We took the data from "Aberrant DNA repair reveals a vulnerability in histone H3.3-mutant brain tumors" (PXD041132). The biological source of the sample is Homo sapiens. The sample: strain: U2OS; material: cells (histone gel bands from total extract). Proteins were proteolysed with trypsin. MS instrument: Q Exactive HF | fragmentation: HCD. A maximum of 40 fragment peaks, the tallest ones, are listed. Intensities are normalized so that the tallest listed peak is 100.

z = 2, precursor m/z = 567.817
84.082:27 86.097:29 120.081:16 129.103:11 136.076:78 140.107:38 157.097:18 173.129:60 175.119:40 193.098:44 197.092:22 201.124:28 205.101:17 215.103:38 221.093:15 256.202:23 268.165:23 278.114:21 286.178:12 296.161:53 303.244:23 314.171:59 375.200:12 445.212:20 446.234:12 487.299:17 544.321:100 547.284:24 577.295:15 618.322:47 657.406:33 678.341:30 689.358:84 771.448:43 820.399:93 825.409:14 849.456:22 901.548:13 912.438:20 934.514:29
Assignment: SLYNLGGAK[Propionyl]R
Match confidence: 0.90
Modifications: propionylation on K9
Bond coverage: 6 of 9
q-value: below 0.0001
Source protein: Keratin, type II cytoskeletal 75 (KRT75, O95678)
Position in protein: 61-70
Order not shown by the fragments: S1-L2, G7-K9
Marked peaks: 175.119 = y1 | 487.299 = y4 | 544.321 = y5 | 657.406 = y6 | 771.448 = y7 | 934.514 = y8 | 201.124 = b2 | 173.129 = a2 | 86.097 = L/I immonium | 136.076 = Y immonium